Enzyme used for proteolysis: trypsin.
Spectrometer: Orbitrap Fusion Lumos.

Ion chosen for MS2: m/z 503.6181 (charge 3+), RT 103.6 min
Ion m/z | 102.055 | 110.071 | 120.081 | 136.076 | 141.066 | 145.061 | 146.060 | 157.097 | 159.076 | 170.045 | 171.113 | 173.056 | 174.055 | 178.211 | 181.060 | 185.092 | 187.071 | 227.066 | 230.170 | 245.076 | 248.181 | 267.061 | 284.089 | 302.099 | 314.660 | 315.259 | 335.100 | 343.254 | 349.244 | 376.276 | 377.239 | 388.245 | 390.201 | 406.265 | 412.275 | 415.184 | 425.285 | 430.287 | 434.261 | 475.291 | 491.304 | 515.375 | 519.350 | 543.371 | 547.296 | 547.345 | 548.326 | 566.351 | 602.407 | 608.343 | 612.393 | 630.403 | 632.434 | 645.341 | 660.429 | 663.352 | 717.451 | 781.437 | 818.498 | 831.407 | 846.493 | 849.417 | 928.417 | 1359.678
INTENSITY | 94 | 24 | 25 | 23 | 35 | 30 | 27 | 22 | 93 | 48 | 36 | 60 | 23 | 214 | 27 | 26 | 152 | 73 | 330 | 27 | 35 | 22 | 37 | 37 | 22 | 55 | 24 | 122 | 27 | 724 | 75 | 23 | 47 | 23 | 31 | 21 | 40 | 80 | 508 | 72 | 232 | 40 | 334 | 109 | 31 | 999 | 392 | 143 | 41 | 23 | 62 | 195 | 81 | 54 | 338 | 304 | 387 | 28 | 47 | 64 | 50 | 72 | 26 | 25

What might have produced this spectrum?
[+229.1629]-FGLLGEDGDK[+229.1629], confident, 99%

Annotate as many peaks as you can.
b3	547.345
y1	376.276
b2	434.261
y3	548.326
b5	717.451
b4	660.429
a3	519.350
whole tag	230.170
y4	663.352
y2	491.304
internal GE	187.071
immonium E	102.055
internal GE-CO	159.076
a4	632.434
b1	377.239
internal ED-H2O	227.066
y6	849.417
y6-H2O	831.407
internal DG	173.056
y4-H2O	645.341
b6	846.493
a6	818.498
internal GED	302.099
internal GED-H2O	284.089
internal GL	171.113
internal DG-CO	145.061
a1	349.244
internal ED	245.076
immonium F	120.081
a2	406.265
internal LGED	415.184

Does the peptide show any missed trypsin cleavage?
No missed cleavages.

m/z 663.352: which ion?
mz=663.352; ion=y4; description=the last 4 residues (DGDK), charge 1+

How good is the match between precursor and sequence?
The expected m/z is 503.6169, making the error +2.4 ppm.

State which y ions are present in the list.
y1, y2, y3, y4 and y6.